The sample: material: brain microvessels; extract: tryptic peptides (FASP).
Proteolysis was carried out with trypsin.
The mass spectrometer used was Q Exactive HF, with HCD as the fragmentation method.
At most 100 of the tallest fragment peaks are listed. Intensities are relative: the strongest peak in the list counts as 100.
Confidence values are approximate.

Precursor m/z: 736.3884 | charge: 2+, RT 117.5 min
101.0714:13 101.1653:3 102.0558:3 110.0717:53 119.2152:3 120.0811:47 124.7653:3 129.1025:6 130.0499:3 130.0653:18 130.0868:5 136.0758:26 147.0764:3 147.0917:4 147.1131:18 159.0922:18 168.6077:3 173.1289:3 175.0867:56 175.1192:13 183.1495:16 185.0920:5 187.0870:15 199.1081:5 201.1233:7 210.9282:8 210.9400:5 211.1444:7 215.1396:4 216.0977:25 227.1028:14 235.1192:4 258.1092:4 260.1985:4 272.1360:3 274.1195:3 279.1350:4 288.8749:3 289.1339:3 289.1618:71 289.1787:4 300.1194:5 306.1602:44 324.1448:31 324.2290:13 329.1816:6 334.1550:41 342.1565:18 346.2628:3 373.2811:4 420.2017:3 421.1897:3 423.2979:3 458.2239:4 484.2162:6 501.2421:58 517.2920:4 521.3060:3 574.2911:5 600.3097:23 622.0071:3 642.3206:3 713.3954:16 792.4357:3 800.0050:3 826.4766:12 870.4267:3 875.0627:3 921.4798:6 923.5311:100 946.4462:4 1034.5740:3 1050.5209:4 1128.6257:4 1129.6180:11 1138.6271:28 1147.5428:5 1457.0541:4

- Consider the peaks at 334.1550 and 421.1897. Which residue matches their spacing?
  Subtraction gives 87.0347, which matches the residue mass of serine (S) (87.0320).

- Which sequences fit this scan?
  {"FWSQPLLVPDNR": "99%"}

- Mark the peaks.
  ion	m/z
y1+	175.1192
y2+	289.1618
y4+	501.2421
y5+	600.3097
y6+	713.3954
y7+	826.4766
y8+	923.5311
y10+	1138.6271
b2+	334.1550
b3+	421.1897
y2-NH3+	272.1360
y4-NH3+	484.2162
y9-H2O++	517.2920
a2+	306.1602
int. PL-CO	183.1495
int. PL	211.1444
int. SQ	216.0977
int. WS	274.1195
int. PLL	324.2290
int. PLLV	423.2979
immonium Q	101.0714
immonium F	120.0811
immonium W	159.0922

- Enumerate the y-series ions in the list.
  y1, y2, y4, y5, y6, y7, y8 and y10.

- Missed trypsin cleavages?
  No site was missed.

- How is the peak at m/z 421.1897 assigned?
  m/z: 421.1897 | Ion: b3+ | Description: the first 3 residues (FWS), charge 1+